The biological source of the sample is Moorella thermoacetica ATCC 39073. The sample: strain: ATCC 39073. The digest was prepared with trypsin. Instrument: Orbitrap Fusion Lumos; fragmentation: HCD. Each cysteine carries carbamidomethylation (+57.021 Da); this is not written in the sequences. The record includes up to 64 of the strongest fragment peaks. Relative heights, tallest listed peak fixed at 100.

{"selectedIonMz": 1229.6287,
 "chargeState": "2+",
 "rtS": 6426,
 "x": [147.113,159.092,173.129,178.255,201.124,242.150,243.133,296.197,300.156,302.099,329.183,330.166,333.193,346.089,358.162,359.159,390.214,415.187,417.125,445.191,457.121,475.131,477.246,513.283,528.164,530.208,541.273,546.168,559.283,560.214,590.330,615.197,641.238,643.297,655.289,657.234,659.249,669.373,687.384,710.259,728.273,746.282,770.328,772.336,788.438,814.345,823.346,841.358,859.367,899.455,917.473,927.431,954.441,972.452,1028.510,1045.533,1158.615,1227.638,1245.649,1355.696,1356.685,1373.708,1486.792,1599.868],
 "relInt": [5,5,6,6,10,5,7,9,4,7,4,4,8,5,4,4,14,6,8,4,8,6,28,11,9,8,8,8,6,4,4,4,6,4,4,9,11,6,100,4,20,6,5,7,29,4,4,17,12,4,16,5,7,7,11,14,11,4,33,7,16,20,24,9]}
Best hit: LSIEDDDALLQSLQETPLSGWK, very strong
Modified residues: none; Chemical formula: C108H172N26O39; Calculated mass: 2457.2275 Da; Explained intensity: 76%; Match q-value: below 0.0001; Measured neutral mass: 2457.243 Da; Residues whose order the peaks leave open: L1-S2, I3-A8
Matched peaks: y1 = 147.113, y2 = 333.193, y3 = 390.214, y4 = 477.246, y5 = 590.330, y6 = 687.384, y7 = 788.438, y8 = 917.473, y9 = 1045.533, y10 = 1158.615, y11 = 1245.649, y12 = 1373.708, y13 = 1486.792, y14 = 1599.868, b2 = 201.124, b8 = 859.367, b9 = 972.452, y6-H2O = 669.373, y8-H2O = 899.455, y9-NH3 = 1028.510, y11-H2O = 1227.638, y12-H2O = 1355.696, y12-NH3 = 1356.685, b3-H2O = 296.197, b6-H2O = 655.289, b7-H2O = 770.328, b8-H2O = 841.358, b9-H2O = 954.441, a2 = 173.129, internal LQ = 242.150, internal IE = 243.133, internal DAL = 300.156, internal DDA = 302.099, internal LQS = 329.183, internal SIE = 330.166, internal DDD = 346.089, internal IED = 358.162, internal QET = 359.159, internal DDDA = 417.125, internal SIED = 445.191, internal EDDD = 475.131, immonium W = 159.092